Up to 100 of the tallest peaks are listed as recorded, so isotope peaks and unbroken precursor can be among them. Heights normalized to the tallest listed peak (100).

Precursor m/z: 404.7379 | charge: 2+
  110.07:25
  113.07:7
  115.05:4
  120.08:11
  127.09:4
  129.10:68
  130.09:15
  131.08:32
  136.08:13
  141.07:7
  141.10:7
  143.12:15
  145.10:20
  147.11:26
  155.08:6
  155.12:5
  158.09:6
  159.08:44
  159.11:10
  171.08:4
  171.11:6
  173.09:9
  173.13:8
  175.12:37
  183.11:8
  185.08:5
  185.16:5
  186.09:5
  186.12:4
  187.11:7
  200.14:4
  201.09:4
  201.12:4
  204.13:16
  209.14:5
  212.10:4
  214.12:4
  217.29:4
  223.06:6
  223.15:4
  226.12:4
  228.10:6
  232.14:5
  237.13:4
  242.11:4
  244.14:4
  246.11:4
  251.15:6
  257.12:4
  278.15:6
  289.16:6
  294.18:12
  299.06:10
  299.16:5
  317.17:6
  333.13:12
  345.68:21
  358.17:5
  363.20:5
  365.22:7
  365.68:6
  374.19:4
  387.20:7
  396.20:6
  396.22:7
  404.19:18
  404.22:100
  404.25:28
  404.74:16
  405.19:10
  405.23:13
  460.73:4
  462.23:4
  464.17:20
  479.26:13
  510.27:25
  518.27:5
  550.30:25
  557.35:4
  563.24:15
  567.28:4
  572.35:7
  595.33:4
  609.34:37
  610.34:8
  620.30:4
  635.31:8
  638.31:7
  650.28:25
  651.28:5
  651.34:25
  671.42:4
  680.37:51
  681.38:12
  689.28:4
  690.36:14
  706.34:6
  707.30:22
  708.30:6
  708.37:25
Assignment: KAVFSTR
Assignment confidence: very high, 99%
Runners-up: none
Precursor mass error: +1.2 ppm; Matched intensity: 19%; Cleavages seen: 5 of 6; Source protein: Fatty acid synthase complex subunit beta (A0A0F7SU12); Position in protein: 447-453; Species: Phaffia rhodozyma; Observed mass: 807.461 Da; Stretches of unproven order: S5-T6
What each peak is: imm(F) (120.08); y1-NH3 (158.09); y1 (175.12); b2-NH3 (183.11); b2 (200.14); y3 (363.20); p-NH3^2 (396.22); p^2 (404.74); y4 (510.27); y5 (609.34); y5+i (610.34); y6 (680.37); y6+i (681.38)
Likely also present: TGTANAFK (2+, m/z 405.21): y1 (147.11); b2 (159.08); y2 (294.18); y3 (365.22); y4 (479.26); y5 (550.30); y6 (651.34); y7 (708.37)

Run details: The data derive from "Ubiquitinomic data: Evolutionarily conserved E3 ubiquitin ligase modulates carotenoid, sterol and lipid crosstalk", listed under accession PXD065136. The specimen is from Phaffia rhodozyma. Experimental condition: strain: CBS 6938; material: cells; time: 12 h culture; extract: K-ε-GG ubiquitin remnant peptide enrichment. Peptides were produced with trypsin as the protease. Instrument = Q Exactive HF-X; fragmentation = HCD.